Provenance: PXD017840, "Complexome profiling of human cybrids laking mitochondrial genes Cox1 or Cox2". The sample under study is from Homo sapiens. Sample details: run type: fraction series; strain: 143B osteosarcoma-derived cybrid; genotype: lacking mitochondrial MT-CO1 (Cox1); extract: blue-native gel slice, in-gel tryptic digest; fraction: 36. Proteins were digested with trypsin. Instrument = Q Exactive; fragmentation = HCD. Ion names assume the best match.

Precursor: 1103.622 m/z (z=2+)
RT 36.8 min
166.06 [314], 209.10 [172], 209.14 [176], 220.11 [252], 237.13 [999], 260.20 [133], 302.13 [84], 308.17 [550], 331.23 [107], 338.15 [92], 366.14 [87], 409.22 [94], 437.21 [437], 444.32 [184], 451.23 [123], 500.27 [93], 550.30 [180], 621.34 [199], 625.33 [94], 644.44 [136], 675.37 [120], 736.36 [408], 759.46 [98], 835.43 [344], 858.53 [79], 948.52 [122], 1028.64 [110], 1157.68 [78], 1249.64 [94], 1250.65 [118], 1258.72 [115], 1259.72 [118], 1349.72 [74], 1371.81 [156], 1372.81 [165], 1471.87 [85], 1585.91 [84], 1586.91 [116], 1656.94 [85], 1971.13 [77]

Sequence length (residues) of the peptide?
The peptide has 21 residues.

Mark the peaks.
209.10: internal HA | 209.14: a(2) | 237.13: b(2) | 260.20: y(2) | 302.13: internal TEA | 308.17: b(3) | 331.23: y(3) | 338.15: internal HAE | 409.22: a(4) | 437.21: b(4) | 444.32: y(4) | 451.23: internal HAEL | 550.30: b(5) | 621.34: b(6) | 625.33: b(12)++ | 644.44: y(6) | 736.36: b(7) | 759.46: y(7) | 835.43: b(8) | 858.53: y(8) | 948.52: b(9) | 1028.64: y(10) | 1157.68: y(11) | 1249.64: b(12) | 1250.65: b(12) isotope | 1258.72: y(12) | 1259.72: y(12) isotope | 1371.81: y(13) | 1372.81: y(13) isotope | 1585.91: y(15) | 1586.91: y(15) isotope | 1656.94: y(16)

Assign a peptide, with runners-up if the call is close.
VHAELADVLTEAVVDSILAIK, 99%

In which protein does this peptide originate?
T-complex protein 1 subunit zeta (CCT6A, P40227), residues 160 to 180.

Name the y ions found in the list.
y2, y3, y4, y6, y7, y8, y10, y11, y12, y13, y15 and y16.

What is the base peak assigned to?
The peak at m/z 237.13 is the ion b(2), which here means the first 2 residues (VH), charge 1+.

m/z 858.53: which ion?
m/z 858.53 is assigned as y(8), that is, the last 8 residues (VDSILAIK), charge 1+.